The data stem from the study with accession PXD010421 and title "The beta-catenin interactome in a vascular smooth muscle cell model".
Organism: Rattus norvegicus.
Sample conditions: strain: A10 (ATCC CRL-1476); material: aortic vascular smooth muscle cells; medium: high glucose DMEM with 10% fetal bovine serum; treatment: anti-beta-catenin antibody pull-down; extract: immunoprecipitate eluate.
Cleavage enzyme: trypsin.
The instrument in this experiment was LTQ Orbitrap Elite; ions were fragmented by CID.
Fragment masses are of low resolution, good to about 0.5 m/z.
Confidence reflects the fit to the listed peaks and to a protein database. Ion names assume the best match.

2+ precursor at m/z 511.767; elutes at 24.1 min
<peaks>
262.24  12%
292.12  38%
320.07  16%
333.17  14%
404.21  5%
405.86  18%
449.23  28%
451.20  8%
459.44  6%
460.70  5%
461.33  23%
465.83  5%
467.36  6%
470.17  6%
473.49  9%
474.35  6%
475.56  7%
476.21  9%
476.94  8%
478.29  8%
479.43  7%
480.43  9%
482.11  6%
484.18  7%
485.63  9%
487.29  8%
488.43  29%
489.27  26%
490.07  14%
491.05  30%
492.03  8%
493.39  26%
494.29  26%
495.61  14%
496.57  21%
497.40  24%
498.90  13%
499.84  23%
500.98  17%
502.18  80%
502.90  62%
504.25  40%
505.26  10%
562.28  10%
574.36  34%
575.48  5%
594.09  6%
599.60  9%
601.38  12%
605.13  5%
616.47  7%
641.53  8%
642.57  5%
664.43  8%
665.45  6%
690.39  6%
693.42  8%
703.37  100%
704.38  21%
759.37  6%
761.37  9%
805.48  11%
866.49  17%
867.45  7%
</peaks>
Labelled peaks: 262.24 -> y2; 292.12 -> a2; 320.07 -> b2; 333.17 -> y3; 449.23 -> b3; 461.33 -> y4; 502.90 -> parent-H2O++; 562.28 -> b4; 574.36 -> y5; 575.48 -> y5 M+1; 690.39 -> b5; 703.37 -> y6; 704.38 -> y6 M+1; 761.37 -> b6; 866.49 -> y7; 867.45 -> y7 M+1
Proposed peptide: [+57.0215]-VYELQASR (0.85)
Mods: carbamidomethylation on the N-terminus
Molecular formula: C44H71N13O15
Bonds covered: 6 of 7
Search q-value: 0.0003
Source protein: Eukaryotic translation initiation factor 3 subunit L (Eif3l, A0A8I5ZLD0)
Protein positions: 128-135
Protein's organism: Rattus norvegicus
Stretches of unproven order: S7-R8